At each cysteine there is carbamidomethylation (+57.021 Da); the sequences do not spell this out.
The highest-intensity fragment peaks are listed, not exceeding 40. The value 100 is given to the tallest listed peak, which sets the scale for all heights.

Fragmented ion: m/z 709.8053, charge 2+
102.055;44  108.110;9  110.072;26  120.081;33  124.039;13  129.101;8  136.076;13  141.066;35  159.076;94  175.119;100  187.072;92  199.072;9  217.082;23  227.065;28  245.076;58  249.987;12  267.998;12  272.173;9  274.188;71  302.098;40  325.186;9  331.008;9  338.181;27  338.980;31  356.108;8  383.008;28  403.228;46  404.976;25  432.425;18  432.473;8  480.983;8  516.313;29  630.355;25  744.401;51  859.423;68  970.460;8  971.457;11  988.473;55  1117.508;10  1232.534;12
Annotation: y1 +R (175.12); y2 +V (274.19); y3 +E (403.23); y4 +L (516.31); y5 +N (630.36); y6 +N (744.40); y7 +D (859.42); y8 +E (988.47); y9 +E (1117.51); y10 +D (1232.53); b2 +GE (187.07); b3 +D (302.10); y8-H2O (970.46); a2 (159.08); internal ED-CO (217.08); internal ED-H2O (227.07); internal ED (245.08); imm(E) (102.06)
Rank 1: GEDEEDNNLEVR - 99%
PTMs: none | Share of listed intensity explained: 70% | Bonds covered: 10 of 11 | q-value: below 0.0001 | Species: Mus musculus | Order not shown by the fragments: G1-E2

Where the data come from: The sample under study is from Mus musculus. Experimental condition: strain: C57BL/6J; material: hippocampus; time: 7 days after status epilepticus induction. Proteins were cut into peptides with trypsin. Note that the instrument was Q Exactive.